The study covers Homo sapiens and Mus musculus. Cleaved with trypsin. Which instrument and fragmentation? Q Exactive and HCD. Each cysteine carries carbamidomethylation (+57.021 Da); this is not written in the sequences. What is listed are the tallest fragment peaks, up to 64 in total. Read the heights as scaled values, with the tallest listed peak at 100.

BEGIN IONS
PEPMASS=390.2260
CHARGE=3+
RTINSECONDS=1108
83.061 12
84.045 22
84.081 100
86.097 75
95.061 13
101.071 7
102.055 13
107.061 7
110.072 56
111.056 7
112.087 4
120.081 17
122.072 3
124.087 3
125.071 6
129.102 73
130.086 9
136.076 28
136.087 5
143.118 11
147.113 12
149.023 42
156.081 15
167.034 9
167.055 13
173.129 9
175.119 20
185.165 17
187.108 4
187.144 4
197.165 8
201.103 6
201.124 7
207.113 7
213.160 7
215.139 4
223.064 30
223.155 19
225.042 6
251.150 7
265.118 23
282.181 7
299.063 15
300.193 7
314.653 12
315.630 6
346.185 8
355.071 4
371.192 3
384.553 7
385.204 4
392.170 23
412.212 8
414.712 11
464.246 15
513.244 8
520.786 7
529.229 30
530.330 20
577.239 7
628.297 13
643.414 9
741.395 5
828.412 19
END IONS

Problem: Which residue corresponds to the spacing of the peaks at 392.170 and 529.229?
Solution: The match is histidine (H): gap 137.059, residue mass 137.059.

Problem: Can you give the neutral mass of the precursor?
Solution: The m/z less the proton mass (1.00728), all multiplied by 3, is 1167.656 Da.

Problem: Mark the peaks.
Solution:
175.12,y1 +R
392.17,y3 +GC
529.23,y4 +H
265.12,y4^2+
628.30,y5 +V
314.65,y5^2+
371.19,y6^2+ +I
828.41,y7 +S
414.71,y7^2+
464.25,y8^2+ +V
520.79,y9^2+ +L
384.55,p-NH3^3+
282.18,internal LVS-H2O
300.19,internal LVS
84.08,imm. K-NH3
86.10,imm. L/I
110.07,imm. H
112.09,imm. R-NH3

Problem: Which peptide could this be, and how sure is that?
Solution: KLVSIVHGCR - near certain, 99%

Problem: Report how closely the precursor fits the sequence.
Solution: Taking 390.2255 as the calculated m/z, the error equals +1.3 ppm.

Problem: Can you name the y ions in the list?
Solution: y1, y3, y4, y5, y6, y7, y8 and y9.

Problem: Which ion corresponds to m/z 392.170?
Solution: The identity of the m/z 392.170 peak is y3: the last 3 residues (GCR), charge 1+.

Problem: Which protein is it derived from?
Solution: Extended synaptotagmin-1 (ESYT1, Q9BSJ8, Homo sapiens), residues 987 to 996.